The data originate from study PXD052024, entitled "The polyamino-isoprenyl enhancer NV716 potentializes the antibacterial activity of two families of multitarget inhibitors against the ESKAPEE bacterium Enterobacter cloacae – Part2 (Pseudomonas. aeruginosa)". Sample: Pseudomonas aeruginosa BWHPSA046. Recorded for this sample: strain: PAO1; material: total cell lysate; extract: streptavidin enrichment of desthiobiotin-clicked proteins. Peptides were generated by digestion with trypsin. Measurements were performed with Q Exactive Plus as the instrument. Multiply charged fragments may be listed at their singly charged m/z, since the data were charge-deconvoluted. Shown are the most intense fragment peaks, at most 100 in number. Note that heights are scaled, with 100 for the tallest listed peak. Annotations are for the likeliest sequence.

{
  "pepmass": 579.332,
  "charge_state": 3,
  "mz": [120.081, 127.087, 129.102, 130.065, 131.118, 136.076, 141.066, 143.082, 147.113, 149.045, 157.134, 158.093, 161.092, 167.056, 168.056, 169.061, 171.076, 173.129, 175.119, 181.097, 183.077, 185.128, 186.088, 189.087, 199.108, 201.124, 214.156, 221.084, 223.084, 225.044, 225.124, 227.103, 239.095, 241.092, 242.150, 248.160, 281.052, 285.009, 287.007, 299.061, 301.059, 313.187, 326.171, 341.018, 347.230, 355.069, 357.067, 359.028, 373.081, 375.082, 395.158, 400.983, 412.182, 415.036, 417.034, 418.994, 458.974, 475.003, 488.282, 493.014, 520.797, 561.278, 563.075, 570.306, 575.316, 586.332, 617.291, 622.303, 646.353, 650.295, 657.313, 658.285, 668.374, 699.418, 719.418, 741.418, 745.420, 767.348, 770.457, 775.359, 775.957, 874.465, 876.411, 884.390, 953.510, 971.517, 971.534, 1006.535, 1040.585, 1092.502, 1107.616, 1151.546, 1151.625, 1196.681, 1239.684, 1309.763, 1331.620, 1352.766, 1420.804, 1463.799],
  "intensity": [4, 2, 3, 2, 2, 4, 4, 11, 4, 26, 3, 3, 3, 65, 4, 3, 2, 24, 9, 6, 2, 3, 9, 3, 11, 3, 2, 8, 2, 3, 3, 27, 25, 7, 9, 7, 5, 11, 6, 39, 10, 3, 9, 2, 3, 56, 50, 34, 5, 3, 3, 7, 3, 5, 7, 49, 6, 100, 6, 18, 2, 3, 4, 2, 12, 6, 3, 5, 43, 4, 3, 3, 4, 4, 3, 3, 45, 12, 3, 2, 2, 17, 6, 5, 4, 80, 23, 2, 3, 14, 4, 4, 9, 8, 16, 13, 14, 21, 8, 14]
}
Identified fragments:
m/z 129.102: y1-18
m/z 143.082: b2
m/z 147.113: y1
m/z 248.160: y2
m/z 347.230: y3
m/z 520.797: y10^2
m/z 668.374: y13-17^2
m/z 1040.585: y10
m/z 1151.625: y11-17
m/z 1239.684: y12
m/z 1352.766: y13
m/z 1463.799: y14-17
Top candidate: AALQLAQGGHK[Carbamyl]TAVVTK
Match confidence: 40%
Also possible: none
Measured neutral mass: 1734.974 Da